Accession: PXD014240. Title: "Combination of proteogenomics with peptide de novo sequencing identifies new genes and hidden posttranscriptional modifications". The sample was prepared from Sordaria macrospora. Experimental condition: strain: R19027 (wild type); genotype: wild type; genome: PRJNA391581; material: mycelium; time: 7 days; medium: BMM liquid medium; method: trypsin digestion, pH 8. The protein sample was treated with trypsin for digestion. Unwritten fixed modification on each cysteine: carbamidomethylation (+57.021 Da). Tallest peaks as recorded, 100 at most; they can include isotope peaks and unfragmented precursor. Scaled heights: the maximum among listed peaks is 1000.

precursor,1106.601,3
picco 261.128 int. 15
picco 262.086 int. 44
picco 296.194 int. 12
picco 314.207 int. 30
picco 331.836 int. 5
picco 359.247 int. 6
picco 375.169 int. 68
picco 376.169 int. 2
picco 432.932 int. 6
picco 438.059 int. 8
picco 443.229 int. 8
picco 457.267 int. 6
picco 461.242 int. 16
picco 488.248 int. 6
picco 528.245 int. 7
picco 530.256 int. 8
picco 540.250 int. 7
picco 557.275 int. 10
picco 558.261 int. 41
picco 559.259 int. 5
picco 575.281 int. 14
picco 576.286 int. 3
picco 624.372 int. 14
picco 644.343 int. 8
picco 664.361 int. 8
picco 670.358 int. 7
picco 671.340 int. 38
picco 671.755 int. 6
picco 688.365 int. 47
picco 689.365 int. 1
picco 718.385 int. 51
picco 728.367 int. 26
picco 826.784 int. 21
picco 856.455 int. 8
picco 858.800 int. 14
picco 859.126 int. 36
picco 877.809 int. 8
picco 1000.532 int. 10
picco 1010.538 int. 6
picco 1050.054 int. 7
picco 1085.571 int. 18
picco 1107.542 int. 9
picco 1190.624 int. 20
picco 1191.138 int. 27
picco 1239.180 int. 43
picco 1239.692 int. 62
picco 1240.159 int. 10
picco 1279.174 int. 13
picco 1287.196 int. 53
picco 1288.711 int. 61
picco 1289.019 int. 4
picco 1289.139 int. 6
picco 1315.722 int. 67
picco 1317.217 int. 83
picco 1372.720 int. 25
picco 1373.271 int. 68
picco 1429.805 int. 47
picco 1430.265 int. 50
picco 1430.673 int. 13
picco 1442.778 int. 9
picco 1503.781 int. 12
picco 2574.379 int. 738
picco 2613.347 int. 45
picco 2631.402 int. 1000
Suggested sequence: SLIM[Oxidation]NLGPPPLAVTWNRPQISANLPPVYSR 0.60; other 0.40
Ions assigned:
718.385: y6
856.455: y15++
1287.196: y23++
1315.722: y24++
314.207: b3
461.242: b4
575.281: b5
688.365: b6
1085.571: y10-H2O
664.361: y12-NH3++
2613.347: y24-NH3
296.194: b3-H2O
443.229: b4-H2O
557.275: b5-H2O
558.261: b5-NH3
624.372: b6-CH4SO
670.358: b6-H2O
671.340: b6-NH3
728.367: b7-NH3
559.259: b5-NH3 isotope
576.286: b5 isotope
689.365: b6 isotope